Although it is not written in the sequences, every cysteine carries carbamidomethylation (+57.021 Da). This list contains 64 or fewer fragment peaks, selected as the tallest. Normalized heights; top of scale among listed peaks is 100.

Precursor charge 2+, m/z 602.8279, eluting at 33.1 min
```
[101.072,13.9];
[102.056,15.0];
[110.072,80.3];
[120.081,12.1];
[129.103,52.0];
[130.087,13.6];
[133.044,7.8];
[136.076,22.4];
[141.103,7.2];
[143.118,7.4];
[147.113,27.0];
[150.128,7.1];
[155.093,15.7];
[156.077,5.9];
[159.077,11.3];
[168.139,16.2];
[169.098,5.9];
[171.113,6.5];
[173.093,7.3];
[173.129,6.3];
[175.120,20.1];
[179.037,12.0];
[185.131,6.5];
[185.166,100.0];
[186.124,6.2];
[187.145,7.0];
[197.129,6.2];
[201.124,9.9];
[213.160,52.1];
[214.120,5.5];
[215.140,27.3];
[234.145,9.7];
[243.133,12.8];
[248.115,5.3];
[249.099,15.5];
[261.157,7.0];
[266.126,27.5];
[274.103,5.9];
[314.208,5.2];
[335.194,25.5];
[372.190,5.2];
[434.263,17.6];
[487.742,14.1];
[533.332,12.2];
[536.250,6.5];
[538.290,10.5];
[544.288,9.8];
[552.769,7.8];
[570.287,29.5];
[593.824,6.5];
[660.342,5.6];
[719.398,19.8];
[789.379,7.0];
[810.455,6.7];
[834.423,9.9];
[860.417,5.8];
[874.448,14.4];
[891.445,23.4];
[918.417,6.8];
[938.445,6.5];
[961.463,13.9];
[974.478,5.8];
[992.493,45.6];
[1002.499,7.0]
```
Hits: {"VLTGDN[Deamidated]AVVTSK": 0.95}
Modifications: deamidation on N6
Elemental formula: C51H89N13O20
Calculated monoisotopic mass: 1203.6347 Da
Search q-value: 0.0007
Order not shown by the fragments: V1-L2, N6-A7
Fragment annotation: 129.103 is y1-H2O, 130.087 is y1-NH3, 147.113 is y1, 185.166 is a2, 213.160 is b2, 234.145 is y2, 274.103 is int. TGD, 314.208 is b3, 335.194 is y3, 434.263 is y4, 487.742 is y10-H2O^2, 533.332 is y5, 544.288 is y11-H2O^2, 593.824 is prec-H2O^2, 719.398 is y7, 834.423 is y8, 891.445 is y9, 974.478 is y10-H2O, 992.493 is y10

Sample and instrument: The digesting enzyme was trypsin. Fragmentation was carried out by HCD, with Q Exactive as the instrument.